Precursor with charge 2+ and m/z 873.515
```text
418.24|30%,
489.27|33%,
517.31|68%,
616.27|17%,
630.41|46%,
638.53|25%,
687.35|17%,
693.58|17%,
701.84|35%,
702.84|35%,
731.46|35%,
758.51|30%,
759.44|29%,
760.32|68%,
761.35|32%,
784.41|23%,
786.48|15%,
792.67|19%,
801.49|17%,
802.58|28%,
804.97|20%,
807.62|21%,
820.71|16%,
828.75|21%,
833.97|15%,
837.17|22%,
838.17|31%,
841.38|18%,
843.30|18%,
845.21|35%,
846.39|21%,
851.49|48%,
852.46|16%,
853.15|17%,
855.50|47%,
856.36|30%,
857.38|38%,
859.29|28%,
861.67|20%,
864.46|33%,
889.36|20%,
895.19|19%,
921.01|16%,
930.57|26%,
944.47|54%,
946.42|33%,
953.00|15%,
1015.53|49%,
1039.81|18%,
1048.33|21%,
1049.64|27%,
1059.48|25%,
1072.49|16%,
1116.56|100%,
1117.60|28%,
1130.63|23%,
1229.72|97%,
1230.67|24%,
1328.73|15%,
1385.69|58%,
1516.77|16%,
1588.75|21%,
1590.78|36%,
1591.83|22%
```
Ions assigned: 616.27 = y6, 687.35 = y7 +A, 857.38 = y9 +GL, 944.47 = y10 +S, 1015.53 = y11 +A, 1116.56 = y12 +T, 1229.72 = y13 +I, 1328.73 = y14 +V, 1385.69 = y15 +G, 693.58 = y15 2+, 418.24 = b2 +[TMT6plex]-MG, 517.31 = b3 +V, 630.41 = b4 +I, 731.46 = b5 +T, 802.58 = b6 +A, 889.36 = b7 +S, 946.42 = b8 +G, 1059.48 = b9 +L, 1130.63 = b10 +A, 784.41 = b6-H2O, 489.27 = a3, 864.46 = parent-H2O 2+, 1117.60 = y12 13C, 1230.67 = y13 13C
Candidate: [TMT6plex]-MGVITASGLAGLLSAR [99%]
Mods: a TMT 6/10/11-plex tag on the N-terminus; Theoretical neutral mass: 1745.0072 Da; Bond coverage: 10 of 15; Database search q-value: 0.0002; Observed mass: 1745.015 Da

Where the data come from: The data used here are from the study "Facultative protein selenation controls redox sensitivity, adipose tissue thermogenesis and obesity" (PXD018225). The sample originates from Mus musculus. The sample was digested using trypsin. These are CID spectra acquired on LTQ Orbitrap Velos. Fragment masses are of low resolution, good to about 0.5 m/z.